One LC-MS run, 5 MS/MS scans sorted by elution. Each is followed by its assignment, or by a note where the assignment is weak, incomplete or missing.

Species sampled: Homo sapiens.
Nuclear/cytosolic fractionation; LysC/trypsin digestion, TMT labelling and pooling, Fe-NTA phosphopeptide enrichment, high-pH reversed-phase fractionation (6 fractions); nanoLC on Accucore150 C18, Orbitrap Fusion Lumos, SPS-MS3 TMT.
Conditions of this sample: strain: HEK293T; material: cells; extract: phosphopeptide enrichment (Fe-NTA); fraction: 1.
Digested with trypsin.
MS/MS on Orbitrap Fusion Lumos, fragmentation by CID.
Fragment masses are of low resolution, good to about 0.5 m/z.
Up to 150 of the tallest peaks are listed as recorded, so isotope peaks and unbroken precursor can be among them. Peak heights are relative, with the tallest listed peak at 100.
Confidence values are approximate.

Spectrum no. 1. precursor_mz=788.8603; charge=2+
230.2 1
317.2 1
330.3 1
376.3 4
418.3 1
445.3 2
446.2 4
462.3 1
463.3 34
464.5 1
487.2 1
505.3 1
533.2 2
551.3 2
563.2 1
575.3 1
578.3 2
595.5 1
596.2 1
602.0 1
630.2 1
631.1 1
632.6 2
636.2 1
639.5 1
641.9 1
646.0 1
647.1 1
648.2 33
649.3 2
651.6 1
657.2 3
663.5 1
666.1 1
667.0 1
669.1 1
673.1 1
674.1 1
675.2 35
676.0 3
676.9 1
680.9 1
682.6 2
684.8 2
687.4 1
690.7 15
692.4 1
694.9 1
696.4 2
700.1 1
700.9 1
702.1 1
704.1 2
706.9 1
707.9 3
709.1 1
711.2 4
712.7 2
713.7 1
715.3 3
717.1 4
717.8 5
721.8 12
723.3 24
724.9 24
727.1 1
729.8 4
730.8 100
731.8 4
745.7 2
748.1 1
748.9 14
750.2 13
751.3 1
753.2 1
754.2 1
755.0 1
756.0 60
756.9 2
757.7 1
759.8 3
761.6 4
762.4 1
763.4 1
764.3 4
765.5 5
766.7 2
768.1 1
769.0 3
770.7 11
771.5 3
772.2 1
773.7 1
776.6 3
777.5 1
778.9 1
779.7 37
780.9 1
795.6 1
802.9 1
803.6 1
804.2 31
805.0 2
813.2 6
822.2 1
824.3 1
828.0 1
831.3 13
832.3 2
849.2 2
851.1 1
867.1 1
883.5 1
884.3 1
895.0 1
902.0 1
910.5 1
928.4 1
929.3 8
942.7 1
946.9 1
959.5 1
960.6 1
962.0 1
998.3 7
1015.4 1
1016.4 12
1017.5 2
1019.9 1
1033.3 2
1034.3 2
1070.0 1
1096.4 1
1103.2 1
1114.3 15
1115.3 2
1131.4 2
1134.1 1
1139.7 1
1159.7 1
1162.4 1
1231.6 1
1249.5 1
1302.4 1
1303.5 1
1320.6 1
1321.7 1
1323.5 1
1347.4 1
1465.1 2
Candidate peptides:
1) [+229.1629]-SESDS[+79.9663]SPDSK[+229.1629] 0.60
2) [+229.1629]-SESDSS[+79.9663]PDSK[+229.1629] 0.40
These differ only in where the modification sits.
Interpreted peaks for the leading candidate:
ion	m/z
precursor-H2O^2	779.7
y4	675.2
y2	463.3
b4	648.2
b6-H3PO4	804.2
b8	1114.3
y6-H3PO4	831.3
b8-H3PO4	1016.4
y6	929.3
y1	376.3
b5-H3PO4	717.1
y4-H2O	657.2
y2-H2O	445.3
b8 M+1	1115.3
b6-H3PO4 M+1	805.0
b8-H3PO4 M+1	1017.5
b4 M+1	649.3
y6-H3PO4 M+1	832.3

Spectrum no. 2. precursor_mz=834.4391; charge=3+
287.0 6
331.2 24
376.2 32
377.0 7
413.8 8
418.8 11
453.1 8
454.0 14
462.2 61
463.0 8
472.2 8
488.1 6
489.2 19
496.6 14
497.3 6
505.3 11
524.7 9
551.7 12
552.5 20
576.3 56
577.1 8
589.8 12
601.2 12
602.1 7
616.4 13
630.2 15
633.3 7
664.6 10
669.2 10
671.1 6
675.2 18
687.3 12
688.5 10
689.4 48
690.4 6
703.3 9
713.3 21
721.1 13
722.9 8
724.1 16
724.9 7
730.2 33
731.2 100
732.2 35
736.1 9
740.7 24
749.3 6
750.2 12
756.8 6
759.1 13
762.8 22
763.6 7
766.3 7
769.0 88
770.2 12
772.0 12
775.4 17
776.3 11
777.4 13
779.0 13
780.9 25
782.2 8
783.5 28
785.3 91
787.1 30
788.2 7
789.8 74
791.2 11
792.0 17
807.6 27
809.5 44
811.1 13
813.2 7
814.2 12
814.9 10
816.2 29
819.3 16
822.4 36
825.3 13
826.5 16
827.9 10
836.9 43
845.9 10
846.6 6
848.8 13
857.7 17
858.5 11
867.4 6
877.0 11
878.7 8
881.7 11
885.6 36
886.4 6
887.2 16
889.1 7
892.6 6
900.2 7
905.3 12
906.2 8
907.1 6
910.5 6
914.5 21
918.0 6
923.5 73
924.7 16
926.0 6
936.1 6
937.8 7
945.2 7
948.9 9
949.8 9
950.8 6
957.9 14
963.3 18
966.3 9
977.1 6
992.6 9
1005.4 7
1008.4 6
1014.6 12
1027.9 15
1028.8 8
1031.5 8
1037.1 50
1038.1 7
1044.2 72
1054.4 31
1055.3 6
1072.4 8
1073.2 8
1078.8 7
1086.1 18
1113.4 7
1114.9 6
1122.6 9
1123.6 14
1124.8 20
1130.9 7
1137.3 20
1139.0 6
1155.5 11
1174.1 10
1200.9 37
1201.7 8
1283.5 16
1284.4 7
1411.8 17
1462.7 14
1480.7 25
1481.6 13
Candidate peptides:
1) [+229.1629]-TPTTTPPETQQS[+79.9663]PHLSLK[+229.1629] 0.98
Modifications: a TMT 6/10/11-plex tag on the N-terminus, phosphorylation on S12 and a TMT 6/10/11-plex tag on K18 | Molecular formula: C101[13C]8H180N25[15N]2O37P | Theoretical neutral mass: 2500.2980 Da | Error: -1.0 ppm | Cleavages seen: 11 of 17
Interpreted peaks:
ion	m/z
b5	731.2
b12^2	789.8
y6	923.5
y6^2	462.2
y3	576.3
y4	689.4
y5-NH3	809.5
y13^2	885.6
b5 M+1	732.2
y1	376.2
b8	1054.4
b12-H3PO4	1480.7
b1	331.2
b5-H2O	713.3
b15-H3PO4^2	914.5
y2	489.2
b15^2	963.3
y17^2	1086.1
y6 M+1	924.7
y5	826.5
b4	630.2
b16-H3PO4^2	957.9
b12-H3PO4 M+1	1481.6
b17-H3PO4^2	1014.6
b9	1155.5
y7-H3PO4	992.6
y5^2	413.8
y2-NH3	472.2
y7-H2O	1072.4
b10-H2O^2	633.3
y4 M+1	690.4
b8 M+1	1055.3

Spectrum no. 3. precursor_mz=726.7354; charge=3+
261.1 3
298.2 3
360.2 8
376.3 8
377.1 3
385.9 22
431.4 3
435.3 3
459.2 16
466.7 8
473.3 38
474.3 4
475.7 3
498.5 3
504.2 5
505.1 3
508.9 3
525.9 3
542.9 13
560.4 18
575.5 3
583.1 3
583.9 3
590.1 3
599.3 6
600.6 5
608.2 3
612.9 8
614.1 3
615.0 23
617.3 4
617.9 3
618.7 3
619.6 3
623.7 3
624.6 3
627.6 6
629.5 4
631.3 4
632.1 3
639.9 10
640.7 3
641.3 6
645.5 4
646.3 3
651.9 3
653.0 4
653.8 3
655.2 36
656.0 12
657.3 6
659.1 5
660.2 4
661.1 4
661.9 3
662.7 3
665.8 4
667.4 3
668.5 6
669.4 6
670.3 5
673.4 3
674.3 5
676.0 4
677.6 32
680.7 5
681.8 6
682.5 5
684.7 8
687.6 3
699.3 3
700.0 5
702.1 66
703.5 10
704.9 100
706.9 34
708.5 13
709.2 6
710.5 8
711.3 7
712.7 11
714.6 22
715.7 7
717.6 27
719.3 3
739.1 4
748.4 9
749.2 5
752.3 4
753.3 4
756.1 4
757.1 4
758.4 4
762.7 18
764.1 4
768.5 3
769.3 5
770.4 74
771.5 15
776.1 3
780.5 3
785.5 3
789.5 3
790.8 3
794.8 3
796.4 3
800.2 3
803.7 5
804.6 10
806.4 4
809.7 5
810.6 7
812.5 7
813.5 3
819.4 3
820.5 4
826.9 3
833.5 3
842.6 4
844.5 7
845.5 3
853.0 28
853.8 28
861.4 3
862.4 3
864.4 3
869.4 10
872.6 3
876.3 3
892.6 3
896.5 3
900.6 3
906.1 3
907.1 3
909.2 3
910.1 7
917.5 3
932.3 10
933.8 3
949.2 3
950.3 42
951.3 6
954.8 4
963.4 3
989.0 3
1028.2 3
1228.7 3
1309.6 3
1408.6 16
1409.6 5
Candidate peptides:
1) [+229.1629]-SPQQT[+79.9663]VPYVVPLSPK[+229.1629] 0.85
2) [+229.1629]-S[+79.9663]PQQTVPYVVPLSPK[+229.1629] 0.15
These differ only in where the modification sits.
Modifications: a TMT 6/10/11-plex tag on the N-terminus, phosphorylation on T5 and a TMT 6/10/11-plex tag on K15 | Molecular formula: C92[13C]8H163N20[15N]2O29P | Theoretical neutral mass: 2177.1903 Da | Error: -2.7 ppm | Cleavages seen: 7 of 14
Interpreted peaks for the leading candidate:
ion	m/z
b10^2	704.9
y5	770.4
b6	950.3
y2	473.3
b9^2	655.2
b13^2	853.8
b14-H3PO4^2	853.0
y9^2	615.0
y5^2	385.9
y3	560.4
b10	1408.6
y5 M+1	771.5
b6-H2O	932.3
y6	869.4
b13-H3PO4^2	804.6
y1	376.3
b6 M+1	951.3
b10 M+1	1409.6
y2 M+1	474.3
b9	1309.6
y4	673.4
y9	1228.7
y1 M+1	377.1

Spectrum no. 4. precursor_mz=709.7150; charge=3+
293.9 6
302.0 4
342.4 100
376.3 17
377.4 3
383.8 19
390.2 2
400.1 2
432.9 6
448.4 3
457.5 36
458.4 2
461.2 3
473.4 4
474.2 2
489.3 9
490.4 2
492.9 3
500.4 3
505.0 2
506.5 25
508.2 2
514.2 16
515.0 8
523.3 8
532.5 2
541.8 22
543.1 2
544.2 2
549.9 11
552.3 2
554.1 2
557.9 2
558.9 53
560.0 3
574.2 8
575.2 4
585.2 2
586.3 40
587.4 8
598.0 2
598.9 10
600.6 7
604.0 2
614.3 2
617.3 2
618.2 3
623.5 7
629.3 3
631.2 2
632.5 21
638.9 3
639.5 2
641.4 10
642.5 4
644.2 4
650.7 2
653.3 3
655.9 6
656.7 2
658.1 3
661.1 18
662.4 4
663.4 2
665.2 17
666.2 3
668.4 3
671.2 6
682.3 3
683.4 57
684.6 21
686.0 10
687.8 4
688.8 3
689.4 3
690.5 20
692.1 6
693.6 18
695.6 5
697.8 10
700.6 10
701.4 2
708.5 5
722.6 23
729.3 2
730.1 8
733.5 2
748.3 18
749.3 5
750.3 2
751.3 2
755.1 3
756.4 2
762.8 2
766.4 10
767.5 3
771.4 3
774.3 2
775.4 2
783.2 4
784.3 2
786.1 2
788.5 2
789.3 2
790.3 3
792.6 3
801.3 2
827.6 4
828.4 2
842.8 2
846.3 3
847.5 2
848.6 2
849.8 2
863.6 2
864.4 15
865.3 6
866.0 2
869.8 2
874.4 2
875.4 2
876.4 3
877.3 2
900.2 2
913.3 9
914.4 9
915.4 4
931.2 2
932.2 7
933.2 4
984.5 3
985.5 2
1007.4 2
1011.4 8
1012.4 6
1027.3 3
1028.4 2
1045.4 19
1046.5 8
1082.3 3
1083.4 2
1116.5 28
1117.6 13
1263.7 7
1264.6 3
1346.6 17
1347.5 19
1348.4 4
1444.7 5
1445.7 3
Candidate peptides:
1) [+229.1629]-C[+57.0215]ALSSPSLAFT[+79.9663]PPIK[+229.1629] 0.99
Modifications: a TMT 6/10/11-plex tag on the N-terminus, carbamidomethylation on C1, phosphorylation on T11 and a TMT 6/10/11-plex tag on K15 | Molecular formula: C88[13C]8H158N19[15N]2O28PS | Theoretical neutral mass: 2126.1253 Da | Error: -1.0 ppm | Cleavages seen: 10 of 14
Interpreted peaks:
ion	m/z
y4^2	342.4
y4	683.4
b9^2	558.9
y3	586.3
y6-H3PO4^2 or b7-H2O^2	457.5
b9	1116.5
b12-H3PO4^2 or b11^2	722.6
y7^2	541.8
b10^2	632.5
y10^2	690.5
b8	1045.4
y5-H3PO4^2	383.8
b5	748.3
b11-H3PO4	1346.6
y1	376.3
b8-H2O^2	514.2
y5	864.4
b9 M+1	1117.6
y10-H3PO4^2	641.4
y5-H3PO4	766.4
y2	489.3
b7-H2O	914.4
y3 M+1	587.4
b8^2	523.3
b8 M+1	1046.5
b3	574.2
y6	1011.4
b10	1263.7
y6 M+1	1012.4
y5 M+1	865.3
b5 M+1	749.3
b11	1444.7
b7-H2O M+1	915.4
b3 M+1	575.2
b2	461.2
y1 M+1	377.4
b11 M+1	1445.7
y5-H3PO4 M+1	767.5
y2 M+1	490.4

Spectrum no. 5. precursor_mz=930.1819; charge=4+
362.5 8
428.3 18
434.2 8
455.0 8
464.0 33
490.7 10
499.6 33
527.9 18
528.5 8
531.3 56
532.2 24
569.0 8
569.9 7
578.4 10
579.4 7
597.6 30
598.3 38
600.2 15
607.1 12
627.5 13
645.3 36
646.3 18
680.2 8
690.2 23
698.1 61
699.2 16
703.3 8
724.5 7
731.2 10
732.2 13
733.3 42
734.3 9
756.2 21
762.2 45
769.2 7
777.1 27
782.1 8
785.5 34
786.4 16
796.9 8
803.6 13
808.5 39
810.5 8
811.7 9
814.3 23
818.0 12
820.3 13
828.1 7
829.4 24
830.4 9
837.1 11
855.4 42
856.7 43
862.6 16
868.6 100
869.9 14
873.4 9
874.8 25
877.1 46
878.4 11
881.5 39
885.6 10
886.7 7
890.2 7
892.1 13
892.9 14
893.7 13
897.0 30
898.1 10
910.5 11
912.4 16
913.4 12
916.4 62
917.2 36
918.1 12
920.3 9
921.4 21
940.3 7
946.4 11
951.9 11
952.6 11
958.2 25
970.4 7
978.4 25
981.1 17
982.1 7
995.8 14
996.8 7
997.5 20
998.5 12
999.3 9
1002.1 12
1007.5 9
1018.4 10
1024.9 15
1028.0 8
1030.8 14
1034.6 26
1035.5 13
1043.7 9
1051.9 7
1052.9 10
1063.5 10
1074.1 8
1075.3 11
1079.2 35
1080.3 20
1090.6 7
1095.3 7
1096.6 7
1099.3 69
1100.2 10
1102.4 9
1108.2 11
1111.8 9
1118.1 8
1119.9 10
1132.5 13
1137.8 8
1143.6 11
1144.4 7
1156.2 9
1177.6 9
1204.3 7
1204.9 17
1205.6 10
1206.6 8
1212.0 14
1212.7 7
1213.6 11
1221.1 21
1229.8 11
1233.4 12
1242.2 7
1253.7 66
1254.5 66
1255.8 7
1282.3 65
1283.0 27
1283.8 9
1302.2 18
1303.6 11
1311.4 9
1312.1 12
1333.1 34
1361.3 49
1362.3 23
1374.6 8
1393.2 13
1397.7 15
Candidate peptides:
1) [+229.1629]-VSQTPIAAGTGPNFSLSDLESSSYYSMS[+79.9663]PGAMR 0.80
2) something unlisted 0.20
Interpreted peaks:
ion	m/z
y22^2	1253.7
y23^2	1282.3
y8	916.4
y6	698.1
y5	531.3
y25^2	1361.3
b16-H2O^2	877.1
b6	855.4
y8 M+1	917.2
b4	645.3
y9	1079.2
y7	829.4
y5 M+1	532.2
y9 M+1	1080.3
b8	997.5
b4 M+1	646.3
y6 M+1	699.2
y6-H3PO4	600.2
y18^2	1030.8
b8 M+1	998.5
b20^2	1108.2
y7-H3PO4	731.2
b19^2	1043.7
y7 M+1	830.4
y13-H3PO4^2	703.3
y4	434.2
y6-H2O	680.2
y10	1242.2
b11	1212.7